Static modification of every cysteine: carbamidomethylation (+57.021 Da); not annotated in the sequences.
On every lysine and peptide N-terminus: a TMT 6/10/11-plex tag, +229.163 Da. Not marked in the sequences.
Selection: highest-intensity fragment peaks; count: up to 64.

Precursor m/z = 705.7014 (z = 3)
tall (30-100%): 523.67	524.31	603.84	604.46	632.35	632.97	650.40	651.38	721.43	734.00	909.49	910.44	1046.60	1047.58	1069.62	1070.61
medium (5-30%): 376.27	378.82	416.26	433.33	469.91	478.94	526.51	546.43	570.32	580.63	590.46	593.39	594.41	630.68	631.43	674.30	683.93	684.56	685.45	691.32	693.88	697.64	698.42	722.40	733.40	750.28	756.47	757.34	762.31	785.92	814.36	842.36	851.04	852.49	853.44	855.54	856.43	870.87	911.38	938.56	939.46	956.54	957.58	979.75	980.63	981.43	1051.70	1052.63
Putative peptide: GEPGWVTIHGMAGCGK
Estimated confidence: 0.99
Other possibilities: none close
Modified residues: only the fixed ones
Calculated monoisotopic mass: 2114.0807 Da
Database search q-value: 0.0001
Species: Homo sapiens
Neutral mass: 2114.082 Da
Order not shown by the fragments: G1-E2, P3-G4
What each peak is: y1 376.27 | y2 433.33 | y3 593.39 | y4 650.40 | y5 721.43 | y6 852.49 | y7 909.49 | y8 1046.60 | y8^2+ 523.67 | y9^2+ 580.63 | b2 416.26 | b4 570.32 | b5 756.47 | b6 855.54 | b7 956.54 | b8 1069.62 | b9^2+ 603.84 | b12^2+ 733.40 | b7-18 938.56 | b8-18^2+ 526.51 | b10^2+ or y4-18 632.35 | y3 M+1 594.41 | y4 M+1 651.38 | y5 M+1 722.40 | b6 M+1 856.43 | y7 M+1 910.44

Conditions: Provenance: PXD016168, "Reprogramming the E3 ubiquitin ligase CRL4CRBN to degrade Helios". organism=Homo sapiens. Experimental condition: run type: fraction series; strain: Jurkat; material: cells; health: T-cell acute lymphoblastic leukemia cell line; time: 4 hours; tmt channels: vehicle (DMSO) x3, ALV1 1 µM, ALV2 1 µM; fraction: 11. Digested with trypsin. Measured on Orbitrap Fusion Lumos (CID). Fragment tolerance: 0.5 m/z.